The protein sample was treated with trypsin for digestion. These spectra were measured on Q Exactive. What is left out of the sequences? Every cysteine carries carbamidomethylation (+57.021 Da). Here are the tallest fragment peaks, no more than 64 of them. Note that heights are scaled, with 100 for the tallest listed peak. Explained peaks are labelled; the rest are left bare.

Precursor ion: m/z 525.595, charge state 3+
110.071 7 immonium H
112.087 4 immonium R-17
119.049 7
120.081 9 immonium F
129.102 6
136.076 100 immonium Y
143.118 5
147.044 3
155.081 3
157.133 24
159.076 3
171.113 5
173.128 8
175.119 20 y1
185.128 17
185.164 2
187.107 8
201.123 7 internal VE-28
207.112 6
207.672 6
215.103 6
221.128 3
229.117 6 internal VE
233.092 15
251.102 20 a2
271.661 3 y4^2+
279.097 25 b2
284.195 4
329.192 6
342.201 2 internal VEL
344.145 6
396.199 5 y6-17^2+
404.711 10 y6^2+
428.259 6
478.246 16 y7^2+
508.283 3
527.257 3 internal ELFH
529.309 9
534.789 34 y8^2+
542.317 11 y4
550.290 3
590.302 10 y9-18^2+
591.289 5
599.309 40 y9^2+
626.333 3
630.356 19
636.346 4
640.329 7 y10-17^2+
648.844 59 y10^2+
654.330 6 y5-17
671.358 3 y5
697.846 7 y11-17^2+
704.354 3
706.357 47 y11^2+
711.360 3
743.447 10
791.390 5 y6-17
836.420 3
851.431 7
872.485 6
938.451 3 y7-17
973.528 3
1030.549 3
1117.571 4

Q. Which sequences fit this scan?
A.
* YDVELFHEPNRR (firm)
Likely interfering peptide: DVEAGAVSFR, charge 2, m/z 525.76; its peaks: b2 215.103, b3 344.145, y4 508.283, y6 636.346, y8 836.420